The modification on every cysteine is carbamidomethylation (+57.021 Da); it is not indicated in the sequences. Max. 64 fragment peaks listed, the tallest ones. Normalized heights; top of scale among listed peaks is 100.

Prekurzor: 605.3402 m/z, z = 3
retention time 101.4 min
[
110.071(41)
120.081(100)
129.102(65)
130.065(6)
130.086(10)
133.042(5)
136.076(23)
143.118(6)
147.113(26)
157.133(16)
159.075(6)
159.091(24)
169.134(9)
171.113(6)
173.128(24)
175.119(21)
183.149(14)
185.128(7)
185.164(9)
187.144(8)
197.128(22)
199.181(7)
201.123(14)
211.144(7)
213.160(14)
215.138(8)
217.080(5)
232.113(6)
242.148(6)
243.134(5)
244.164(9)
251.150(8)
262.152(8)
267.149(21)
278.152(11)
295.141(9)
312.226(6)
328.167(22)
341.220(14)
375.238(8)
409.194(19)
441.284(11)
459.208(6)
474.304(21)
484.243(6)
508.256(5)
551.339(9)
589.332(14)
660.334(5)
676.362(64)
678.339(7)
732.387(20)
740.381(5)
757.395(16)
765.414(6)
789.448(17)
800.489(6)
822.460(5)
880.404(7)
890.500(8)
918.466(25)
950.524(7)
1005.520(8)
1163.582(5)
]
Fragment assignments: 175.12 y1; 262.15 y2; 375.24 y3; 474.30 y4; 589.33 y5; 676.36 y6; 789.45 y7; 890.50 y8; 1005.52 y9; 1163.58 y11; 185.13 b2; 441.28 b4; 157.13 a2; 484.24 int(PLSAD)
Shortlist:
1. ALKQPLSADTLSDVLSR (near certain)
Modified residues: none | Elemental formula: C78H136N22O27 | Precursor error: +2.3 ppm | Matched intensity: 23% | Bond coverage: 12 of 16 | From protein: FRY like transcription coactivator (Fryl, F8VQ05) | Protein positions: 1836-1852 | Organism: Mus musculus | Precursor neutral mass: 1812.999 Da | Order not fixed by the main ion series: A1-L2, K3-Q4, P5-L6, S7-A8

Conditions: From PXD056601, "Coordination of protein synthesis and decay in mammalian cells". The sample was sourced from Mus musculus. The protein sample was treated with trypsin for digestion. Spectra were acquired by HCD fragmentation; the instrument was Orbitrap Exploris 480.